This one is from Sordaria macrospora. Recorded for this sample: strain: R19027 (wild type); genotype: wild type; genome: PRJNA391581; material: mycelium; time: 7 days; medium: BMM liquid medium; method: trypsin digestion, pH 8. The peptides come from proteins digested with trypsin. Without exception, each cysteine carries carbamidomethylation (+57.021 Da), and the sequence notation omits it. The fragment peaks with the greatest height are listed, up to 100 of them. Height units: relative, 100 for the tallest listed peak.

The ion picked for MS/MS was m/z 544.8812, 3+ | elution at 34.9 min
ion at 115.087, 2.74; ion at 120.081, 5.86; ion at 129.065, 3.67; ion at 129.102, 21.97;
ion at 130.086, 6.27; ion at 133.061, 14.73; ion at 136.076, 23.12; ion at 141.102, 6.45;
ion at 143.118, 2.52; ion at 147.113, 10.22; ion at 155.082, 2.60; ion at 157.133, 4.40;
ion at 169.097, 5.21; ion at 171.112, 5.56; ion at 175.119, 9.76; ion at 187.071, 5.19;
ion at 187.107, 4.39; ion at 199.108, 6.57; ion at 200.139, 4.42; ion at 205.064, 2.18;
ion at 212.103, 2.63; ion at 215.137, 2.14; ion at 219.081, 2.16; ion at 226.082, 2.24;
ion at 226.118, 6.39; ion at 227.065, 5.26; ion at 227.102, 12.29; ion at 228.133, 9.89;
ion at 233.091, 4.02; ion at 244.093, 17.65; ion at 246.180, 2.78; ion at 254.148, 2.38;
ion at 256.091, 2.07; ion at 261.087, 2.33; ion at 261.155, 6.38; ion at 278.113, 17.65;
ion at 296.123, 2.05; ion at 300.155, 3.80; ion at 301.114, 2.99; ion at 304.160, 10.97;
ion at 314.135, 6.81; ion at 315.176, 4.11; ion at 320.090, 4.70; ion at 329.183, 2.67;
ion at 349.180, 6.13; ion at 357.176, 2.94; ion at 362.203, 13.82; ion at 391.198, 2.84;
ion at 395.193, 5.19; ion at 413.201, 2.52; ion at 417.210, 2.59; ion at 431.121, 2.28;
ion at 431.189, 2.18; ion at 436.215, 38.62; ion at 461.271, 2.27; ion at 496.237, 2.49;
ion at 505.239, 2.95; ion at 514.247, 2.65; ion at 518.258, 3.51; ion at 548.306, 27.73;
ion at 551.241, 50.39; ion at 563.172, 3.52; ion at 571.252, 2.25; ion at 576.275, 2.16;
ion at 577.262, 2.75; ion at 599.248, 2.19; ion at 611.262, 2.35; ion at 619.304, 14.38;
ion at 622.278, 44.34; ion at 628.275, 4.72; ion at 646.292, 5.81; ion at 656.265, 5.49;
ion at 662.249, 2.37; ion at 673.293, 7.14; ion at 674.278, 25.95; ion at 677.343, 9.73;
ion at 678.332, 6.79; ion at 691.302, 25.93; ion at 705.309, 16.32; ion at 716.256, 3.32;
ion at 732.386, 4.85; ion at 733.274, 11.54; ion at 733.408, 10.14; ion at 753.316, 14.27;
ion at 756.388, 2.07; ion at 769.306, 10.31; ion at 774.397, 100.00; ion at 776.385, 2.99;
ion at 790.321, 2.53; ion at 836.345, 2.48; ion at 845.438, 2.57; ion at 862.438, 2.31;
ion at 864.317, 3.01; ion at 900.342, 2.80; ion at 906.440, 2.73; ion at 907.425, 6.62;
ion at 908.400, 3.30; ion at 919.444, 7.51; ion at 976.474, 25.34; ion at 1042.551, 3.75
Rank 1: DQGM[+15.9949]DVAM[+15.9949]MADSSSR
Reliability: uncertain
Could also be: DQGM[+15.9949]DVAMM[+15.9949]ADSSSR (uncertain)
These differ only in where the modification sits.
Protein: V-type proton ATPase catalytic subunit A (SMACR_07533, A0A8S8ZUJ3) | Position in protein: 558-572
What each peak is (first sequence): 175.12 [y1]; 226.08 [b2-H2O]; 227.07 [b2-NH3]; 244.09 [b2]; 301.11 [b3]; 320.09 [internal-GM[+15.9949]D]; 349.18 [y3]; 431.12 [b4-NH3]; 436.22 [y4]; 551.24 [y5]; 563.17 [b5]; 622.28 [y6]; 662.25 [b6]; 716.26 [b7-NH3]; 733.27 [b7]; 753.32 [y7]; 900.34 [y8]